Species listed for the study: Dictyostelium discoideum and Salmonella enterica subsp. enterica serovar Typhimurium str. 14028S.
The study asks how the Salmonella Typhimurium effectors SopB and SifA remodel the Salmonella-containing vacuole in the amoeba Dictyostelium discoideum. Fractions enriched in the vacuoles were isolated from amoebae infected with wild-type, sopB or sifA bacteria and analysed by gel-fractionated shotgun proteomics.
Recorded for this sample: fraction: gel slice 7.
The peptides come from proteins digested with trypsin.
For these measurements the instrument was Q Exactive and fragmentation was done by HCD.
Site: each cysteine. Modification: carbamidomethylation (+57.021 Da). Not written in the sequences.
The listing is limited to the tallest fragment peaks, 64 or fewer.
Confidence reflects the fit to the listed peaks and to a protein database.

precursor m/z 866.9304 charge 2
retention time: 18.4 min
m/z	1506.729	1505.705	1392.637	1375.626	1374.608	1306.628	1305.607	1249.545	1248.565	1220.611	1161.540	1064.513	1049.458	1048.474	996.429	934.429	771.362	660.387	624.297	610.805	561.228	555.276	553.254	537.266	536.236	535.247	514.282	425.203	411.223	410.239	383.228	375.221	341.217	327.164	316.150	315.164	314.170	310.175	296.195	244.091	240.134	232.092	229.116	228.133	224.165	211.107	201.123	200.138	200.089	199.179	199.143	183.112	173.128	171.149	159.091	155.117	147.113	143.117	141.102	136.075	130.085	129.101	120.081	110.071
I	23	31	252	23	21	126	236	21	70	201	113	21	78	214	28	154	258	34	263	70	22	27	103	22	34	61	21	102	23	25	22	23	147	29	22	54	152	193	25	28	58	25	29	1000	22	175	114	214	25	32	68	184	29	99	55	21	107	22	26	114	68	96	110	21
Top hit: LNLSGSLNYFAQDYK
Probability: 0.99
Mods: none
Explained intensity: 76%
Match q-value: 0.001
Precursor neutral mass: 1731.846 Da
Peak labels: immonium F (120.081); y1-H2O (129.101); y1-NH3 (130.085); immonium Y (136.075); y1 (147.113); int(LS-CO) (173.128); int(LS-H2O) (183.112); a2 (200.138); int(LS) (201.123); b2-NH3 (211.107); b2 (228.133); int(SGS) (232.092); int(QD) (244.091); y2 (310.175); int(NLS) (315.164); b3 (341.217); b4-H2O (410.239); b4-NH3 (411.223); y3 (425.203); y4-H2O (535.247); y4-NH3 (536.236); y4 (553.254); b6-NH3 (555.276); y5 (624.297); y6 (771.362); y7 (934.429); y8 (1048.474); y9 (1161.540); y11 (1305.607); y12-H2O (1374.608); y12-NH3 (1375.626); y12 (1392.637); y13 (1505.705)